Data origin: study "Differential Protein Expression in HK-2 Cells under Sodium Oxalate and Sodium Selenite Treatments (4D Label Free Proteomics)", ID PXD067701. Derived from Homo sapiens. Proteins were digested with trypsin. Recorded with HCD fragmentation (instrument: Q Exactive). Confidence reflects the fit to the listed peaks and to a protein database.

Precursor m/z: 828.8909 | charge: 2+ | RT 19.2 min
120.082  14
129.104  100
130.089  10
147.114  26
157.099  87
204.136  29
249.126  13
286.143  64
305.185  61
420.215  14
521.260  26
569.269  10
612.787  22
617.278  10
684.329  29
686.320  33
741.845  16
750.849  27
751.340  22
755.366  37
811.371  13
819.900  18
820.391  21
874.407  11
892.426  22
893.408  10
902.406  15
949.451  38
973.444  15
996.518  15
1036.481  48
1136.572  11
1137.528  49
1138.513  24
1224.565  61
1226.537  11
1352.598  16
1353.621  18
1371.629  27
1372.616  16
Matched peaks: 147.114 y1 +K, 204.136 y2 +G, 305.185 y3 +T, 420.215 y4 +D, 521.260 y5 +T, 684.329 y6 +Y, 755.366 y7 +A, 892.426 y8 +H, 949.451 y9 +G, 1036.481 y10 +S, 1137.528 y11 +T, 569.269 y11(2+), 1224.565 y12 +S, 612.787 y12(2+), 1371.629 y13 +F, 686.320 y13(2+), 750.849 y14(2+) +E, 157.099 b2 +GV, 286.143 b3 +E, 902.406 b9, 973.444 b10 +A, 1352.598 b13 +YTD, 130.089 y1-NH3, 874.407 y8-H2O, 1353.621 y13-H2O, 741.845 y14-H2O(2+), 129.104 a2, 120.082 imm(F)
Assignment: GVEFSTSGHAYTDTGK
ID confidence: near certain, 99%
Formula: C71H105N19O27
Calculated mass: 1655.7427 Da
Precursor mass error: +14.8 ppm
Intensity explained: 83%
Bonds covered: 14 of 15
From protein: Non-selective voltage-gated ion channel VDAC3 (VDAC3, Q9Y277)
Location: 38-53
Precursor neutral mass: 1655.767 Da
Cleavage: one end was not made by the enzyme
Residues whose order the peaks leave open: G1-V2